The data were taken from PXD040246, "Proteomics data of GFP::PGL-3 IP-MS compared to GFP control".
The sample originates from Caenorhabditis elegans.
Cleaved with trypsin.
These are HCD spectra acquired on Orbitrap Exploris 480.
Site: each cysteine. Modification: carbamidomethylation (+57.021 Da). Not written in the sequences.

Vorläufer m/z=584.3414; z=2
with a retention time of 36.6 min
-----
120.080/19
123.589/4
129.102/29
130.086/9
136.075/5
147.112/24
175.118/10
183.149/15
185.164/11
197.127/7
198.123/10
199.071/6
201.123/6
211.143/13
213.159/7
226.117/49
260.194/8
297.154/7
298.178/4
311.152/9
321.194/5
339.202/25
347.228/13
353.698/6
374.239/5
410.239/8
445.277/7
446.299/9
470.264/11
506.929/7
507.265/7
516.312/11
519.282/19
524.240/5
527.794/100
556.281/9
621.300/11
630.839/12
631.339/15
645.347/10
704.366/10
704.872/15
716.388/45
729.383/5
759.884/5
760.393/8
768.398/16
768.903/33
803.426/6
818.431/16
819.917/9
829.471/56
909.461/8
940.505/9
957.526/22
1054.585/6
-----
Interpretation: IPQIAEAANLK (confidence 0.99)
Theoretical neutral mass: 1166.6659 Da | Precursor mass error: +2.0 ppm | Intensity explained: 61% | Backbone bonds with an ion: 10 of 10 | Source protein: Ral GTPase-activating protein subunit alpha/beta N-terminal domain-containing protein (hgap-2, A0A1I6CM66) | Residues the ladder does not order: none
Peaks accounted for:
  129.10 y1-18
  130.09 y1-17
  147.11 y1
  183.15 a2
  198.12 int. PQ-28
  211.14 b2
  226.12 int. PQ
  260.19 y2
  321.19 b3-18
  339.20 b3
  374.24 y3
  410.24 int. PQIA
  445.28 y4
  470.26 y9-18^2
  516.31 y5
  519.28 y10-17^2
  527.79 y10^2
  645.35 y6
  716.39 y7
  829.47 y8
  940.51 y9-17
  957.53 y9
  1054.59 y10